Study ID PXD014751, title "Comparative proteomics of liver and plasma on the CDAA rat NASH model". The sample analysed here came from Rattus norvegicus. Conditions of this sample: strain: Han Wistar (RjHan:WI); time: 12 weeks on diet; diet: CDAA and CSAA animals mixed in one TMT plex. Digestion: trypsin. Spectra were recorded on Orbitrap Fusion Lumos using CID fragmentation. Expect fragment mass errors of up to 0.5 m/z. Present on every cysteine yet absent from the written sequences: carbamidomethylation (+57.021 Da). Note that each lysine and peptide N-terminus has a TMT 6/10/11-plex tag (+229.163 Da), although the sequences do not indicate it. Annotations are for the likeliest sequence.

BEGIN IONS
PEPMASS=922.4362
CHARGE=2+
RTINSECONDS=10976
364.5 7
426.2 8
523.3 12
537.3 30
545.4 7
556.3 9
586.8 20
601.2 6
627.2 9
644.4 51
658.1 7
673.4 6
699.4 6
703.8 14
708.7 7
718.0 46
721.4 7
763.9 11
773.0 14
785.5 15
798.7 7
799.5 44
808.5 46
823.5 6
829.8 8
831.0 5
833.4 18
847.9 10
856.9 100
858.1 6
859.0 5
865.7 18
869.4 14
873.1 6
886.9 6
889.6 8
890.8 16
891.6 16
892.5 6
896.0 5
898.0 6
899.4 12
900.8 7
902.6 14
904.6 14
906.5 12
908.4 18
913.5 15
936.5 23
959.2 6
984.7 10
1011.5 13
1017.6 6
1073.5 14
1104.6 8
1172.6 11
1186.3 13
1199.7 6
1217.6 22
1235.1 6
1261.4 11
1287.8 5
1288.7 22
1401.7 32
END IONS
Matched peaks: y7 at 908.4, b4 at 721.4, b5 +S at 808.5, b7 +GA at 936.5, b8 +H at 1073.5, b8 2+ at 537.3, b9 +V at 1172.6, b9 2+ at 586.8, b10 +D at 1287.8, b10 2+ at 644.4, b11 2+ +F at 718.0, b12 2+ +Y at 799.5, b13 2+ +D at 856.9, parent-H2O 2+ at 913.5
Sequence: DTFQSGAHVDFYDI
Certainty: 99%
Modified residues: only the fixed ones
Mass error: -2.6 ppm
Backbone bonds with an ion: 9 of 13
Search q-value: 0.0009
Measured neutral mass: 1842.858 Da
Order not shown by the fragments: D1-Q4, G6-A7